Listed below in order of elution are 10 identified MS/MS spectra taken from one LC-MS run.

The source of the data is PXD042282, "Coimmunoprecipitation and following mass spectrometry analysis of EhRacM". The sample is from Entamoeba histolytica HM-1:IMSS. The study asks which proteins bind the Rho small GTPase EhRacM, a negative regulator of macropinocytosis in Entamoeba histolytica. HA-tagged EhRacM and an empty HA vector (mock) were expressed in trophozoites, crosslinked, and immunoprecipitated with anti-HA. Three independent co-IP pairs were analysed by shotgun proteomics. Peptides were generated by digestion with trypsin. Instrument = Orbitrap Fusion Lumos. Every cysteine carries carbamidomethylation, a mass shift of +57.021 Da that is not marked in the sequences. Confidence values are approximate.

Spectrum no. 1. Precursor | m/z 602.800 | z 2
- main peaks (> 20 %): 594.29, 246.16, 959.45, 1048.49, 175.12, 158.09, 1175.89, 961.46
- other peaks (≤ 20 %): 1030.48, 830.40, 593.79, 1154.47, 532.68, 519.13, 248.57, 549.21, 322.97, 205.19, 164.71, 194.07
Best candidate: RSEAGETVEAR (99%)
Molecular formula: C47H81N17O20
Calculated mass: 1203.5844 Da
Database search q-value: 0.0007
From protein: MuT/nudix family protein (EHI_097930, C4M491)
Interpreted peaks: 158.09: y1-NH3; 175.12: y1; 246.16: y2; 593.79: parent-H2O^2; 594.29: parent-NH3^2; 830.40: b8; 959.45: b9; 961.46: y9; 1030.48: b10; 1048.49: y10

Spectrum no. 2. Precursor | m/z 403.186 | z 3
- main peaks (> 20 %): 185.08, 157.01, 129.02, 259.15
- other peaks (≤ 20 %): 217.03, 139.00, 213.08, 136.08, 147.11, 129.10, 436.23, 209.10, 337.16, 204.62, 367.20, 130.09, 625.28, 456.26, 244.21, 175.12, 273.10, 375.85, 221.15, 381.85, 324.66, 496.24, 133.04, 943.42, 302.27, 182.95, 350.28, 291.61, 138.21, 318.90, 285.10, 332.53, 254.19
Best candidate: AHQVM[+15.9949]EEGYK (90%)
Molecular formula: C51H78N14O18S
Calculated mass: 1206.5339 Da
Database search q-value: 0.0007
From protein: Serine/threonine-protein phosphatase (EHI_017600, C4M3G5)
Interpreted peaks: 129.10: y1-H2O; 130.09: y1-NH3; 136.08: immonium Y; 147.11: y1; 209.10: b2; 337.16: b3; 367.20: y3; 381.85: parent-CH4SO^3; 436.23: b4; 496.24: y4; 625.28: y5

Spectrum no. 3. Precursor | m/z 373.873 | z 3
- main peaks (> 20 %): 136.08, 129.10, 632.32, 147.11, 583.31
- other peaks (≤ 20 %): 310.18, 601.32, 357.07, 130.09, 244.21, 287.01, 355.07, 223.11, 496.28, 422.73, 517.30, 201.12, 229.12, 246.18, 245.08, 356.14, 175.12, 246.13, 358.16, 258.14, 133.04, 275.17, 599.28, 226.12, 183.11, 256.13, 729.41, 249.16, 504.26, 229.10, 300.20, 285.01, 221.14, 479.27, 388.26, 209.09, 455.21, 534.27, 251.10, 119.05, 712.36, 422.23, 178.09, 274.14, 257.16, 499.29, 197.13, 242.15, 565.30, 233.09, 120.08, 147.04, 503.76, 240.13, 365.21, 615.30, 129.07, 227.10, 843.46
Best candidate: LYNKPEEVK (99%)
Molecular formula: C51H82N12O16
Calculated mass: 1118.5972 Da
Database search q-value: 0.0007
From protein: Uncharacterized protein (EHI_083620, C4M946)
Interpreted peaks: 129.10: y1-H2O; 130.09: y1-NH3; 136.08: immonium Y; 147.11: y1; 246.18: y2; 249.16: a2; 356.14: int(PEE); 358.16: int(EEV); 365.21: y6^2; 422.23: y7^2; 455.21: int(PEEV); 503.76: y8^2; 504.26: y4; 583.31: y5-H2O; 601.32: y5; 729.41: y6; 843.46: y7

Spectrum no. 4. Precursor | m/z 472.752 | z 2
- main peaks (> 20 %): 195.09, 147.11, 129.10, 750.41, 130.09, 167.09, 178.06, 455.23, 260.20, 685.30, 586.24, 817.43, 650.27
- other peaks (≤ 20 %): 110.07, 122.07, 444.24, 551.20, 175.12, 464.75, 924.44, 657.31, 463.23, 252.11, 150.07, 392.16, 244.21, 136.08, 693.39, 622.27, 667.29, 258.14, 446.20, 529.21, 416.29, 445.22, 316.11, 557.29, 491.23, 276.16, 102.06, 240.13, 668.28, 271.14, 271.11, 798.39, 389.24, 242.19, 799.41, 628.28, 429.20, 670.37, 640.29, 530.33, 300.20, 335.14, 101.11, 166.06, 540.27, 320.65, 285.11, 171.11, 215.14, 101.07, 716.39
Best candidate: GHGYNGVIK (99%)
Molecular formula: C42H65N13O12
Calculated mass: 943.4876 Da
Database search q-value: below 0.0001
Interpreted peaks: 101.11: immonium K; 110.07: immonium H; 129.10: y1-H2O; 130.09: y1-NH3; 136.08: immonium Y; 147.11: y1; 167.09: a2; 195.09: b2; 242.19: y2-H2O; 252.11: b3; 260.20: y2; 271.14: int(NGV); 285.11: b6-NH3^2; 335.14: int(GYN); 392.16: int(GYNG); 416.29: y4; 444.24: y8^2; 529.21: b5; 530.33: y5; 586.24: b6; 657.31: a7; 667.29: b7-H2O; 668.28: b7-NH3; 685.30: b7; 693.39: y6; 750.41: y7; 798.39: b8

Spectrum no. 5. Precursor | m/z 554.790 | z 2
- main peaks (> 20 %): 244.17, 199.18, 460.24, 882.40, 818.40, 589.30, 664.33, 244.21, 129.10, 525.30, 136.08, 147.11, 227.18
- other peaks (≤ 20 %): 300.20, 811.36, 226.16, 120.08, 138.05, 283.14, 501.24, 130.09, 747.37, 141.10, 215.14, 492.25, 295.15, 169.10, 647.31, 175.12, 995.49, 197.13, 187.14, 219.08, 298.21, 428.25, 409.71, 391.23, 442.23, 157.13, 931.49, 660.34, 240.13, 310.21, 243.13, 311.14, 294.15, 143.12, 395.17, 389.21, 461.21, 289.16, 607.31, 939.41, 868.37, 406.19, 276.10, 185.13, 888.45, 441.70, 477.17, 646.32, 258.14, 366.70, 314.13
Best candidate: IIAM[+15.9949]GFPSEK (99%)
Molecular formula: C50H81N11O15S
Calculated mass: 1107.5634 Da
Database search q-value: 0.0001
Interpreted peaks: 120.08: immonium F; 129.10: y1-H2O; 130.09: y1-NH3; 147.11: y1; 157.13: int(IA-CO); 185.13: int(IA); 199.18: a2; 219.08: int(AM[+15.9949]); 227.18: b2; 258.14: y2-H2O; 276.10: int(AM[+15.9949]G); 295.15: y5-H2O^2; 298.21: b3; 314.13: int(PSE); 406.19: y7^2; 409.71: y8-CH4SO^2; 441.70: y8^2; 442.23: y4-H2O; 460.24: y4; 589.30: y5-H2O; 607.31: y5; 646.32: y6-H2O; 647.31: y6-NH3; 664.33: y6; 747.37: y7-CH4SO; 811.36: y7; 818.40: y8-CH4SO; 882.40: y8; 931.49: y9-CH4SO; 995.49: y9

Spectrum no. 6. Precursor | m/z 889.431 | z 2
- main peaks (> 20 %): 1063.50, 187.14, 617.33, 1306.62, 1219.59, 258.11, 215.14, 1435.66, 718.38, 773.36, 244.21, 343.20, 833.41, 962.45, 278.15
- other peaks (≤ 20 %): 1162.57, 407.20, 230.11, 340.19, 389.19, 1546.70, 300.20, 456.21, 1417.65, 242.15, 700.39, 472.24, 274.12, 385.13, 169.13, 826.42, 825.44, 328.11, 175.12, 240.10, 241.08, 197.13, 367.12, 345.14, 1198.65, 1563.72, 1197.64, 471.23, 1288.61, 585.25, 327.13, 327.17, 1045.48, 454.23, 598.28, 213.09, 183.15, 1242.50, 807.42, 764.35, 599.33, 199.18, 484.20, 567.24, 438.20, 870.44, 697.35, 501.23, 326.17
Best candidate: TLQESGVTEDTPIEMK (99%)
Molecular formula: C74H124N18O30S
Calculated mass: 1776.8451 Da
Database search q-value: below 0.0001
From protein: Steroid 5-alpha reductase, putative (EHI_076870, C4M2S8)
Interpreted peaks: 187.14: a2; 197.13: b2-H2O; 215.14: b2; 230.11: int(QE-CO); 240.10: int(QE-H2O); 242.15: int(LQ); 258.11: int(QE); 278.15: y2; 326.17: b3-NH3; 327.13: int(QES-H2O); 340.19: int(PIE); 343.20: b3; 345.14: int(QES); 389.19: y3-H2O; 407.20: y3; 454.23: b4-H2O; 471.23: int(PIEM); 472.24: b4; 598.28: b6-H2O; 599.33: y5-H2O; 617.33: y5; 697.35: b7-H2O; 718.38: y6; 773.36: y14-H2O^2; 833.41: y7; 962.45: y8; 1045.48: y9-H2O; 1063.50: y9; 1162.57: y10; 1219.59: y11; 1288.61: y12-H2O; 1306.62: y12; 1417.65: y13-H2O; 1435.66: y13; 1546.70: y14-NH3; 1563.72: y14

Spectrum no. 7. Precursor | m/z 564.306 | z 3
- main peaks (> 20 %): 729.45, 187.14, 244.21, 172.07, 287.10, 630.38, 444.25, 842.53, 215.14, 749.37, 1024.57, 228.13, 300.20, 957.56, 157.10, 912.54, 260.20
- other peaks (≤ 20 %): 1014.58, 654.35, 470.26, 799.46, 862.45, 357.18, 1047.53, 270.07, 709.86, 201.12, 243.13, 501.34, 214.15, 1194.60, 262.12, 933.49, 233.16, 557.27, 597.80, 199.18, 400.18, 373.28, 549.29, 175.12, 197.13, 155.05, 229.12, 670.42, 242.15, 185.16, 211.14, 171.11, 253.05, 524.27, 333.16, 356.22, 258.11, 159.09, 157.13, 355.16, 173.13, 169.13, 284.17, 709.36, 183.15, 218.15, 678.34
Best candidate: GVVQLFNAIAEHQHK (99%)
Molecular formula: C76H119N23O21
Calculated mass: 1689.8951 Da
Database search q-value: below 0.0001
From protein: Uncharacterized protein (EHI_168230, C4M4Q9)
Interpreted peaks: 157.10: b2; 284.17: y2; 524.27: y9^2; 549.29: y4; 597.80: y10^2; 654.35: y11^2; 678.34: y5; 709.36: y12-H2O^2; 709.86: y12-NH3^2; 749.37: y6; 862.45: y7; 933.49: y8; 1047.53: y9; 1194.60: y10
Further peaks fit a co-eluting peptide: NGDIVEQILK/2 at m/z 564.82, with 172.07: b2; 260.20: y2; 287.10: b3; 373.28: y3; 400.18: b4; 501.34: y4; 630.38: y5; 729.45: y6; 842.53: y7; 957.56: y8; 1014.58: y9

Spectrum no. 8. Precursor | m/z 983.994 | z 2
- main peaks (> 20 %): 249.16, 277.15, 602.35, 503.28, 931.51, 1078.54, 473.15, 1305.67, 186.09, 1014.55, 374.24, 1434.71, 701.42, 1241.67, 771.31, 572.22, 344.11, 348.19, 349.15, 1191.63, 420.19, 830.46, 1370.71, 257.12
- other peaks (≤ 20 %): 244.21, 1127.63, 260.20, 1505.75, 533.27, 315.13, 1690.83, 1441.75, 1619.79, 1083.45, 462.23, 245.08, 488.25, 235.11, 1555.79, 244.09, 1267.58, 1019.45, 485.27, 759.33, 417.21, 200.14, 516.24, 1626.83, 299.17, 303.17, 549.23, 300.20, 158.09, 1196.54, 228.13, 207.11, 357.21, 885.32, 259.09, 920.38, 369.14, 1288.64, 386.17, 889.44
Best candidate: IYANAENLM[+15.9949]TEVVENIK (99%)
Molecular formula: C85H139N21O30S
Calculated mass: 1965.9717 Da
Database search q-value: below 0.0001
From protein: p-glycoprotein 6, putative (EHI_050640, B1N2J5)
Interpreted peaks: 158.09: int(AN-CO); 186.09: int(AN); 200.14: int(NL-CO); 207.11: int(YA-CO); 228.13: int(NL); 235.11: int(YA); 244.09: int(EN); 249.16: a2; 257.12: int(ANA); 260.20: y2; 277.15: b2; 315.13: int(NAE); 348.19: b3; 349.15: int(YAN); 357.21: y3-NH3; 374.24: y3; 386.17: int(ANAE); 420.19: int(YANA); 462.23: b4; 485.27: y4-H2O; 503.28: y4; 516.24: b5-NH3; 533.27: b5; 602.35: y5; 701.42: y6; 759.33: b7-NH3; 830.46: y7; 889.44: b8; 931.51: y8; 1014.55: y9-CH4SO; 1019.45: b9-NH3; 1078.54: y9; 1127.63: y10-CH4SO; 1191.63: y10; 1241.67: y11-CH4SO; 1288.64: y11-NH3; 1305.67: y11; 1370.71: y12-CH4SO; 1434.71: y12; 1441.75: y13-CH4SO; 1505.75: y13; 1555.79: y14-CH4SO; 1619.79: y14; 1626.83: y15-CH4SO; 1690.83: y15

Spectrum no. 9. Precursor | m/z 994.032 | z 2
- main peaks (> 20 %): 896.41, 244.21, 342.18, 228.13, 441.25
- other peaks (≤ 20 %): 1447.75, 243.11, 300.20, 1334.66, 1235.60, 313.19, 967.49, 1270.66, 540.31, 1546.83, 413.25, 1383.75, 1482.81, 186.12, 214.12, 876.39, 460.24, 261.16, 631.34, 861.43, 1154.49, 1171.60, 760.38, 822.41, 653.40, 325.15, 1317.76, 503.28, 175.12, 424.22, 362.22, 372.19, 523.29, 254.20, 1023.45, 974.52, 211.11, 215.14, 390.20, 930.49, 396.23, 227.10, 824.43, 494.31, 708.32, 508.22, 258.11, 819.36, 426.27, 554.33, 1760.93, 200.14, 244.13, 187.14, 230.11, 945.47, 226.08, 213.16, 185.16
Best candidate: VQNVVIVNM[+15.9949]ITEQIENK (99%)
Molecular formula: C85H147N23O29S
Calculated mass: 1986.0456 Da
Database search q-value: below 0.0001
From protein: Chorein, putative (EHI_067970, C4LTZ3)
Interpreted peaks: 200.14: a2; 211.11: b2-NH3; 228.13: b2; 244.13: y2-NH3; 261.16: y2; 313.19: int(NVV); 325.15: b3-NH3; 342.18: b3; 372.19: y3-H2O; 390.20: y3; 413.25: a4; 424.22: b4-NH3; 426.27: int(NVVI); 441.25: b4; 503.28: y4; 523.29: b5-NH3; 540.31: b5; 631.34: y5; 653.40: b6; 760.38: y6; 861.43: y7; 974.52: y8; 1171.60: y10-CH4SO; 1235.60: y10; 1270.66: y11-CH4SO; 1334.66: y11; 1383.75: y12-CH4SO; 1447.75: y12; 1482.81: y13-CH4SO

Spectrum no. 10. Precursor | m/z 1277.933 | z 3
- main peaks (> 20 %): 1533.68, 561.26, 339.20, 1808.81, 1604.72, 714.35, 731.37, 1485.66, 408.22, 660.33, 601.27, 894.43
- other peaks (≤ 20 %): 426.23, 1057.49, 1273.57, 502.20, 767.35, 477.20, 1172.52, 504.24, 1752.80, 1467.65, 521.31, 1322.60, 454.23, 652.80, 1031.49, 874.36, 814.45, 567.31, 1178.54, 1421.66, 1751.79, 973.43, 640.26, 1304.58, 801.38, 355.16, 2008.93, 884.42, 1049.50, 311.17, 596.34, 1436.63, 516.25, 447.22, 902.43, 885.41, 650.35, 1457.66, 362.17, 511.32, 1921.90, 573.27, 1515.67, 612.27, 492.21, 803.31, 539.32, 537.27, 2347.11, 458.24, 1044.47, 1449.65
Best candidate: M[+15.9949]PQEVISTFESGYPLQSIGFAPYTDYYAVGGGQDK (99%)
Molecular formula: C174H251N39O57S
Calculated mass: 3830.7662 Da
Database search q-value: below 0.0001
From protein: Serine-threonine kinase receptor-associated protein (EHI_118720, C4LYM0)
Interpreted peaks: 339.20: int(PLQ); 362.17: int(PYT); 426.23: int(PLQS); 447.22: y4; 454.23: int(PQEV); 477.20: int(PYTD); 502.20: b4; 504.24: y5; 537.27: b5-CH4SO; 539.32: int(PLQSI); 561.26: y6; 567.31: int(PQEVI); 573.27: a5; 596.34: int(PLQSIG); 601.27: b5; 640.26: int(PYTDY); 650.35: b6-CH4SO; 660.33: y7; 714.35: b6; 731.37: y8; 767.35: y14^2; 801.38: b7; 884.42: b8-H2O; 894.43: y9; 902.43: b8; 1031.49: b9-H2O; 1049.50: b9; 1057.49: y10; 1172.52: y11; 1178.54: b10; 1273.57: y12; 1304.58: b12-H2O; 1322.60: b12; 1421.66: b13-CH4SO; 1436.63: y13; 1457.66: a13; 1467.65: b13-H2O; 1485.66: b13; 1515.67: y14-H2O; 1533.68: y14; 1604.72: y15; 1751.79: y16; 1752.80: y16 13C; 1808.81: y17; 1921.90: y18; 2008.93: y19; 2347.11: y22